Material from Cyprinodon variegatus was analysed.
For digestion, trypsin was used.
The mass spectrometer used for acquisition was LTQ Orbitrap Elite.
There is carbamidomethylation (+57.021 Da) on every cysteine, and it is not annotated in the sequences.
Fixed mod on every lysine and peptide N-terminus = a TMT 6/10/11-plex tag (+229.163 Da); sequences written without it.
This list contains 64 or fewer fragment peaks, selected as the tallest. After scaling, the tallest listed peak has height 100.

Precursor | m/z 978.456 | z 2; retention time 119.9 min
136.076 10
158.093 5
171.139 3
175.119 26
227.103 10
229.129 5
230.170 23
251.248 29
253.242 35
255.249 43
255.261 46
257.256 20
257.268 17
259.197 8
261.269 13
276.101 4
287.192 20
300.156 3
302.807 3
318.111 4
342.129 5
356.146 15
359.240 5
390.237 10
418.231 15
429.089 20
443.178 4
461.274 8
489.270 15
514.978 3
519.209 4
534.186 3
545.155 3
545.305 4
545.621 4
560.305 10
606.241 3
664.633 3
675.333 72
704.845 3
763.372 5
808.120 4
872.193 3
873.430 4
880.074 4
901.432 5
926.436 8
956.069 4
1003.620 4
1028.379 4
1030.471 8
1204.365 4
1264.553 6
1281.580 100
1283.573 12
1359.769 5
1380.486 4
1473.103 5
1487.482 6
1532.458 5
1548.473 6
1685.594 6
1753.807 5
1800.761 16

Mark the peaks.
- imm(Y), 136.076
- y1-NH3, 158.093
- y1, 175.119
- int. PE, 227.103
- y2-NH3, 229.129
- tag ion, 230.170
- a1, 259.197
- int. SMG, 276.101
- b1, 287.192
- int. GEL, 300.156
- int. MGE, 318.111
- int. DPE, 342.129
- int. PEE, 356.146
- y3, 359.240
- a2, 390.237
- b2, 418.231
- a3, 461.274
- b3, 489.270
- int. PEEY, 519.209
- y5, 545.305
- b4, 560.305
- int. PEEYS, 606.241
- b5, 675.333
- y7, 763.372
- a7, 873.430
- b7, 901.432
- y8, 926.436
- b8, 1030.471
- y11-NH3, 1264.553
- y11, 1281.580

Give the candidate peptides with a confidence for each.
1) GMAADPEEYSMGELAR: 99%

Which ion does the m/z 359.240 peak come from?
The identity of the m/z 359.240 peak is y3: the last 3 residues (LAR), charge 1+.

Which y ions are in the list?
y1, y3, y5, y7, y8 and y11.

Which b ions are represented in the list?
b1, b2, b3, b4, b5, b7 and b8.